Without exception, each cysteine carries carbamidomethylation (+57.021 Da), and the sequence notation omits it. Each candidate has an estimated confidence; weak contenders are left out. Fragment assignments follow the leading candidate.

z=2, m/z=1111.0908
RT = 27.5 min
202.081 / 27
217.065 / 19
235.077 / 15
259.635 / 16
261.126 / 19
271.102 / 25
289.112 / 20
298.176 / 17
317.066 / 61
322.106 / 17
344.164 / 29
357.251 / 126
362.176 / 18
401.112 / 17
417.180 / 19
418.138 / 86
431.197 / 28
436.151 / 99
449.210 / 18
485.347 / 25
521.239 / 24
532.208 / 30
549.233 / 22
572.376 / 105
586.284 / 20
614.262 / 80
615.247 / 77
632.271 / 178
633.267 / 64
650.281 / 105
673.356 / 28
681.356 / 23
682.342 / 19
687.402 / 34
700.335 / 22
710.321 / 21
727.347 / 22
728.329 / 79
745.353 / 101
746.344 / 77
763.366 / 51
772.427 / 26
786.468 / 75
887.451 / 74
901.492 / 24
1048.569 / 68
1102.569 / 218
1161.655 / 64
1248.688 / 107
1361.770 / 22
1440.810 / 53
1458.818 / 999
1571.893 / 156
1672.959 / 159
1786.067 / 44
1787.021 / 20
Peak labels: 357.251 is y3 +PLK, 485.347 is y4 +K, 572.376 is y5 +S, 687.402 is y6 +D, 786.468 is y7 +V, 901.492 is y8 +D, 1048.569 is y9 +F, 1161.655 is y10 +L, 1248.688 is y11 +S, 1361.770 is y12 +L, 1458.818 is y13 +P, 1571.893 is y14 +L, 1672.959 is y15 +T, 1786.067 is y16 +L, 202.081 is b2 +NS, 289.112 is b3 +S, 436.151 is b4 +M(ox), 549.233 is b5 +L, 650.281 is b6 +T, 763.366 is b7 +L, 1440.810 is y13-18, 271.102 is b3-18, 418.138 is b4-18, 532.208 is b5-17, 586.284 is b6-64, 632.271 is b6-18, 633.267 is b6-17, 745.353 is b7-18, 746.344 is b7-17, 521.239 is a5, 1102.569 is prec-17(2+), 217.065 is int(SM(ox)-18), 235.077 is int(SM(ox)), 261.126 is int(M(ox)L), 298.176 is int(PLS), 322.106 is int(SSM(ox)), 344.164 is int(M(ox)LT-18), 362.176 is int(M(ox)LT), 449.210 is int(SM(ox)LT), 673.356 is int(PLSLFD)
Peptide: NSSM(ox)LTLPLSLFDVDSKPLK
How sure: high, 99%
Molecular formula: C99H165N23O32S
Calculated mass: 2220.1712 Da
Matched intensity: 85%
From protein: Ubl carboxyl-terminal hydrolase 18 (USP18, Q9UMW8)
Species: Homo sapiens
Stretches of unproven order: N1-S2, P18-K20

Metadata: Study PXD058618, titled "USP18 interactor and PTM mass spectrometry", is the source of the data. The sample derives from Homo sapiens. The study asks which features make USP18 specific for deconjugating ISG15, by comparison with its inactive paralog USP41. For mass spectrometry, USP18 was expressed in HEK293T cells, pulled down by FLAG immunoprecipitation (with FLAG-tagged ISG15), and the USP18 gel band was analysed for interactors and post-translational modifications against a control pulldown. Experimental condition: strain: HEK293T; material: cells (immunoprecipitate gel band); extract: anti-FLAG immunoprecipitation. Digestion was done with trypsin. For these measurements the instrument was Q Exactive HF and fragmentation was done by HCD.